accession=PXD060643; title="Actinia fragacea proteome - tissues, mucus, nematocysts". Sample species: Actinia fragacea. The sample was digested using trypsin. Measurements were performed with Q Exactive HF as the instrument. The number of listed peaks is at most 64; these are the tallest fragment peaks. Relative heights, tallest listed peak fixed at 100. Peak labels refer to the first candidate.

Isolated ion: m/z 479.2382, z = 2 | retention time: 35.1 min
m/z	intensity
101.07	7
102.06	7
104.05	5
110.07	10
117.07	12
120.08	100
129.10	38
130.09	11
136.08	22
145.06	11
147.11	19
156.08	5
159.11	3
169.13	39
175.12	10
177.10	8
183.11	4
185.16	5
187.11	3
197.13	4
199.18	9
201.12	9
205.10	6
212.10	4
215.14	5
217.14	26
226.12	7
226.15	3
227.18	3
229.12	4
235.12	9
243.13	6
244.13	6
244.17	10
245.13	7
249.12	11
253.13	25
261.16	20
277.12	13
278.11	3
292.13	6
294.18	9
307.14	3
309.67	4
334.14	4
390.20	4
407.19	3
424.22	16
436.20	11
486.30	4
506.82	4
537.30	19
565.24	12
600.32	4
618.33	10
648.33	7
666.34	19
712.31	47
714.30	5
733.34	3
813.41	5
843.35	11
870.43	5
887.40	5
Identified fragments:
E immonium	102.06
a2	117.07
F immonium	120.08
y1-H2O	129.10
y1-NH3	130.09
Y immonium	136.08
b2	145.06
y1	147.11
y2-NH3	244.13
y2	261.16
b3	292.13
GFE internal	334.14
FEL internal	390.20
y3-NH3	407.19
y3	424.22
y4	537.30
y5-H2O	648.33
y5	666.34
y6	813.41
y7	870.43
Match: SGFELYNK
Assignment confidence: almost certain, 99%
Other possibilities: none found
PTMs: none | Elemental formula: C44H64N10O14 | Monoisotopic mass: 956.4603 Da | Mass error: +1.6 ppm | Matched intensity: 46% | Bonds covered: 7 of 7 | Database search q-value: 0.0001 | Stretches of unproven order: none